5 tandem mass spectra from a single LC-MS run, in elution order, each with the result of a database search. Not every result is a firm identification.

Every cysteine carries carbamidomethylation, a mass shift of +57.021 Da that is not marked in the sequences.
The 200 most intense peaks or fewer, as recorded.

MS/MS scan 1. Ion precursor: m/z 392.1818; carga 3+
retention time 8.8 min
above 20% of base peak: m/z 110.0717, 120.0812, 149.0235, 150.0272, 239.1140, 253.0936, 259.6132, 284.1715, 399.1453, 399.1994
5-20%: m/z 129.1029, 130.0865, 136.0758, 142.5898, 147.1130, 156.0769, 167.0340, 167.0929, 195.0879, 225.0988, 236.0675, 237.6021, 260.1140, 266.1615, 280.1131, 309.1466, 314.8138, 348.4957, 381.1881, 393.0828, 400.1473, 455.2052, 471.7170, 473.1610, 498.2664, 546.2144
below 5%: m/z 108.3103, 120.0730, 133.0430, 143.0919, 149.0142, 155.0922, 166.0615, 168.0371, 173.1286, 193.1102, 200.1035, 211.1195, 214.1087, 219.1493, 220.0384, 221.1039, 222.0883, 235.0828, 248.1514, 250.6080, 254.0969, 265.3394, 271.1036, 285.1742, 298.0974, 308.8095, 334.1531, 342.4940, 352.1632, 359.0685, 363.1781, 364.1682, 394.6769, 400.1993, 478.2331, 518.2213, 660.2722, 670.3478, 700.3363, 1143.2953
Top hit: unknown
Precursor neutral mass: 1173.524 Da

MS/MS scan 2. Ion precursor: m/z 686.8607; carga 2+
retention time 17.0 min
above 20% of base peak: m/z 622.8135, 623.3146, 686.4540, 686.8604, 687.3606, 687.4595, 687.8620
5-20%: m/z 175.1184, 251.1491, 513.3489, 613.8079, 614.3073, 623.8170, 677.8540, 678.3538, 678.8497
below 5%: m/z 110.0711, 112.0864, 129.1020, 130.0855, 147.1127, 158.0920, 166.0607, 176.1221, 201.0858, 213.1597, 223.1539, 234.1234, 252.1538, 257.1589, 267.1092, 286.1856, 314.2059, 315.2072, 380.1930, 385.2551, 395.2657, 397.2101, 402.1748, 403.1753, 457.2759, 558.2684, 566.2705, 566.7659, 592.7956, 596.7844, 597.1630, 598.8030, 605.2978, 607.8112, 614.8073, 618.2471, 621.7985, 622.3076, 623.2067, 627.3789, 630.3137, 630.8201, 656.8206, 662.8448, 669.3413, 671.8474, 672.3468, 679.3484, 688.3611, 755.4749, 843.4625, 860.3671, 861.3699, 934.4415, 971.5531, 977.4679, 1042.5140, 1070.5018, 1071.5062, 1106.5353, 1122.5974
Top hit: no confident match
Precursor neutral mass: 1371.707 Da

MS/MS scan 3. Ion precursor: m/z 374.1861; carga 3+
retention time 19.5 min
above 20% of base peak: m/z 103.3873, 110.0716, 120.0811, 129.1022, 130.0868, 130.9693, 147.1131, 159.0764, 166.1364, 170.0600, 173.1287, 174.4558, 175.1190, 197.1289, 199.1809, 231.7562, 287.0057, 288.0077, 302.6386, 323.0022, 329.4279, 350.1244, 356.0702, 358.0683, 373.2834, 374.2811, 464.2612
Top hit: no reliable match
Precursor neutral mass: 1119.536 Da

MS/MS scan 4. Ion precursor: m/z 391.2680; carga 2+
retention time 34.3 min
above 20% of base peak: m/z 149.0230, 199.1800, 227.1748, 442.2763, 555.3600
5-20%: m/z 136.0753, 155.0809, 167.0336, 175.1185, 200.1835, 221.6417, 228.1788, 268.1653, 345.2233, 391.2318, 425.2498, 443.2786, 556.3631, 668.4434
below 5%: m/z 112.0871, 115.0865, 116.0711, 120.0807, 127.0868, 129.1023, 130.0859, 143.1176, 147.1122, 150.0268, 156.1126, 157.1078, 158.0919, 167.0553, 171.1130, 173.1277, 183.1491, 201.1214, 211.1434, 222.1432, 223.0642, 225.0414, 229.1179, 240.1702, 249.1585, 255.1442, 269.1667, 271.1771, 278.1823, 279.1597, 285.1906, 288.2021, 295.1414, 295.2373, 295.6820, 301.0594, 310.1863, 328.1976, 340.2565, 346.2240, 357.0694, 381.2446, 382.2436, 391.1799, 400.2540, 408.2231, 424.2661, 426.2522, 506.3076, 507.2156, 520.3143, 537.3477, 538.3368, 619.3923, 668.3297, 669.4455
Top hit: ILIPGIR (fairly high)
Bonds covered: 6 of 6; Precursor neutral mass: 780.521 Da; Residues whose order the peaks leave open: none
Annotation:
442.2763 y4
199.1800 a2
227.1748 b2
555.3600 y5
221.6417 y4²⁺
175.1185 y1
425.2498 y4-NH3
668.4434 y6
443.2786 y4 isotope
556.3631 y5 isotope
155.0809 int. PG
228.1788 b2 isotope
200.1835 a2 isotope
268.1653 int. IPG
345.2233 y3
669.4455 y6 isotope
158.0919 y1-NH3
222.1432 y4²⁺ isotope
328.1976 y3-NH3
271.1771 y2-NH3
538.3368 y5-NH3
426.2522 y4-NH3 isotope
278.1823 y5²⁺
424.2661 y4-H2O
171.1130 int. GI
143.1176 int. GI-CO
183.1491 int. IP-CO
157.1078 y1-H2O
288.2021 y2
211.1434 int. IP
112.0871 immonium R-NH3
346.2240 y3 isotope
340.2565 b3
269.1667 int. IPG isotope
127.0868 int. PG-CO

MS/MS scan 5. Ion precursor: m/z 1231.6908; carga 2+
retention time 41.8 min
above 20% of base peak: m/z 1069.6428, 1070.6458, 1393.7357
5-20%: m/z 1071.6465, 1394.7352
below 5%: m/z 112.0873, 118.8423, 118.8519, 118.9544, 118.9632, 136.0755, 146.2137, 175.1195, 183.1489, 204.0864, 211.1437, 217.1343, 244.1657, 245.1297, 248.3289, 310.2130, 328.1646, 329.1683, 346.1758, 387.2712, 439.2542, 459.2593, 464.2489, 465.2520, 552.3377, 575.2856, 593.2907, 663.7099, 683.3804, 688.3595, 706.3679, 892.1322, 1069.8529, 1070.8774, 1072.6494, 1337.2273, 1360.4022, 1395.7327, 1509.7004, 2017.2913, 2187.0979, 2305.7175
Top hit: unidentified
Precursor neutral mass: 2461.367 Da

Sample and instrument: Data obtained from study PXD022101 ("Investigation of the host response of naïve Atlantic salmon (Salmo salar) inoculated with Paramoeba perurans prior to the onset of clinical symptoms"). Material from Salmo salar was analysed. Naive Atlantic salmon were challenged with the amoeba Paramoeba perurans, the cause of amoebic gill disease, and gill and serum were sampled from unchallenged controls and at 2, 3, 4, 7, 9, 11 and 14 days post-inoculation (four fish per timepoint). Label-free proteomics compared each timepoint with naive controls to characterise the early host immune response. This deposit holds serum runs only. Peptides were generated by digestion with trypsin. Acquisition details: instrument Q Exactive, fragmentation HCD.